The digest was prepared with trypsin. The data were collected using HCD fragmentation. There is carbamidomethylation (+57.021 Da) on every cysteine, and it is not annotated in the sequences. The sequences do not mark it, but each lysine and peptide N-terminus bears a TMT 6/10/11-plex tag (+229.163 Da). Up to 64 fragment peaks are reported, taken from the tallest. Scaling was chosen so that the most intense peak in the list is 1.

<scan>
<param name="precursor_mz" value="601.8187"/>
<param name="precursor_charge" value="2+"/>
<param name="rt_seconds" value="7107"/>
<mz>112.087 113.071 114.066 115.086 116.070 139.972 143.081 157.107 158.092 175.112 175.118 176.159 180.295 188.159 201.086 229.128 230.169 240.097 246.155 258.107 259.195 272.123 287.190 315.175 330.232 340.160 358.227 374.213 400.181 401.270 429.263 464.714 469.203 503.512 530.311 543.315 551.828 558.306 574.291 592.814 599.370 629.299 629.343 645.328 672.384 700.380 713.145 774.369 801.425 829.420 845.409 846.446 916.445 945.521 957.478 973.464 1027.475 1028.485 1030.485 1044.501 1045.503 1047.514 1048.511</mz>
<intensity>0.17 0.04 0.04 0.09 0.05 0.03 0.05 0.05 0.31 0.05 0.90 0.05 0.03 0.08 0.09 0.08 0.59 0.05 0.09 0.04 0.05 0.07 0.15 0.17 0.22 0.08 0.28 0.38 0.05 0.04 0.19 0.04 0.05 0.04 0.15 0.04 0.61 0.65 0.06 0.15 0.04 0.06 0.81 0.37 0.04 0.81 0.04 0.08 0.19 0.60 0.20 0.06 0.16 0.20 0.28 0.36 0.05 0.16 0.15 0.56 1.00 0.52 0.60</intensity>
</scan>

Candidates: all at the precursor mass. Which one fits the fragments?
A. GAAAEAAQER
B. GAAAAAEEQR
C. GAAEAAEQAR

Option C, GAAEAAEQAR. Ion types: b and y; matched: 10 for A, 7 for B and 16 for C.

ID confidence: confident
Peak assignments: 175.118 -> y1, 246.155 -> y2, 374.213 -> y3, 574.291 -> y5, 645.328 -> y6, 774.369 -> y7, 845.409 -> y8, 916.445 -> y9, 287.190 -> b1, 358.227 -> b2, 429.263 -> b3, 558.306 -> b4, 629.343 -> b5, 700.380 -> b6, 829.420 -> b7, 957.478 -> b8, 157.107 -> y1-H2O, 158.092 -> y1-NH3, 229.128 -> y2-NH3, 259.195 -> a1, 330.232 -> a2, 401.270 -> a3, 530.311 -> a4, 672.384 -> a6, 801.425 -> a7, 592.814 -> precursor-H2O^2+, 115.086 -> int AA-CO, 143.081 -> int AA, 201.086 -> int AE, 240.097 -> int EQ-H2O, 258.107 -> int EQ, 272.123 -> int AAE, 400.181 -> int AAEQ, 112.087 -> immonium R-NH3, 230.169 -> intact tag